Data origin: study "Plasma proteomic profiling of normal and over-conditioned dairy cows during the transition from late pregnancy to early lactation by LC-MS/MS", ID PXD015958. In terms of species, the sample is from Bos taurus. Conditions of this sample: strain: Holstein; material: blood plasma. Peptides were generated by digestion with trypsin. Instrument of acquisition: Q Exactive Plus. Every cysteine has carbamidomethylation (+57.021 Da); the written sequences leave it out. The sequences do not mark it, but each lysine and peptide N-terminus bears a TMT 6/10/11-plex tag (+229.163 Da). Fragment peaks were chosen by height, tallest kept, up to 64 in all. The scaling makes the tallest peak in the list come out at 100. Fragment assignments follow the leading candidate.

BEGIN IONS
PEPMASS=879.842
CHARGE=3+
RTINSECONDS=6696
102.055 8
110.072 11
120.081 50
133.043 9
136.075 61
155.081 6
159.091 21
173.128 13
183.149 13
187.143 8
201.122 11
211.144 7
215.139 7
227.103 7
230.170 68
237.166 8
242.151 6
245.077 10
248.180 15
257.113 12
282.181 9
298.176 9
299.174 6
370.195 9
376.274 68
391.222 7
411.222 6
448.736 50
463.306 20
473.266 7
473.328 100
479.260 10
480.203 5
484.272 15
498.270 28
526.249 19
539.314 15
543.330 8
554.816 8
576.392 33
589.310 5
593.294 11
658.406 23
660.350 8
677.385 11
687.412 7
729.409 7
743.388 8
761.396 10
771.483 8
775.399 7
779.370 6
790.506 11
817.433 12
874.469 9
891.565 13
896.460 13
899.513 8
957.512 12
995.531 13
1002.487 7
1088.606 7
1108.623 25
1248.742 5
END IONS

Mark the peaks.
Imm-E at 102.06 | Imm-H at 110.07 | whole tag at 230.17 | int PLA at 282.18 | y1 at 376.27 | b5²⁺ at 391.22 | int PLAE at 411.22 | b6²⁺ at 448.74 | y2 at 463.31 | b7²⁺ at 498.27 | int PLAED at 526.25 | b3 at 539.31 | b8²⁺ at 554.82 | y3 at 576.39 | b13²⁺ at 817.43 | y6 at 891.57 | b6 at 896.46 | b7 at 995.53 | b8 at 1108.62

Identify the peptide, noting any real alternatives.
TAHLEDVLPLAEDITTILSK
ID confidence: very strong, 99%

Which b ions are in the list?
b3, b5, b6, b7, b8 and b13.